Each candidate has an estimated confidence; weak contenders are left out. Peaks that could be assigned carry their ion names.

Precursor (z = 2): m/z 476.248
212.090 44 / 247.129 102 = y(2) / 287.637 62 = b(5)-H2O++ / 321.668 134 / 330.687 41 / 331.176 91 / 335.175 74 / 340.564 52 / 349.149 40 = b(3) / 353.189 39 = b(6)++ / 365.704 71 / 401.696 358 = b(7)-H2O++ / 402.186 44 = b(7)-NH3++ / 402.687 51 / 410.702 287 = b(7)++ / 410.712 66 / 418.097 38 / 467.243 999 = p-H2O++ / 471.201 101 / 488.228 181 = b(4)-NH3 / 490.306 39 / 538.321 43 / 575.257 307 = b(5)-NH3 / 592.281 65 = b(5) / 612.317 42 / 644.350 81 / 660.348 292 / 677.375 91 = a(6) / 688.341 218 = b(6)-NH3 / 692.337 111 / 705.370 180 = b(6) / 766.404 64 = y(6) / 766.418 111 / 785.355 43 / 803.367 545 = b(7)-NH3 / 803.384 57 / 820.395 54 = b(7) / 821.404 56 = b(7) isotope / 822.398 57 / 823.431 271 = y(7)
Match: QGYRSIDL [99%]
Modifications: none | Elemental formula: C41H66N12O14 | Calculated mass: 950.4821 Da | Intensity explained: 71% | Bond coverage: 6 of 7 | From protein: Dual E2 ubiquitin-conjugating enzyme/E3 ubiquitin-protein ligase BIRC6 (Birc6, O88738) | Organism: Mus musculus | Measured neutral mass: 950.481 Da | Stretches of unproven order: R4-S5

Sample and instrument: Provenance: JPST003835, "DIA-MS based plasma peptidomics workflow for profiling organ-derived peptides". Source organism: Mus musculus. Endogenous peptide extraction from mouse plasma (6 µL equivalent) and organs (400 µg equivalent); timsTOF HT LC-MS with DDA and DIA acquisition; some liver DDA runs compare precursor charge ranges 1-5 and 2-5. Conditions of this sample: material: plasma; extract: endogenous peptide extract. No digest: the peptides were measured without adding a protease. Tandem mass spectra were obtained on timsTOF HT.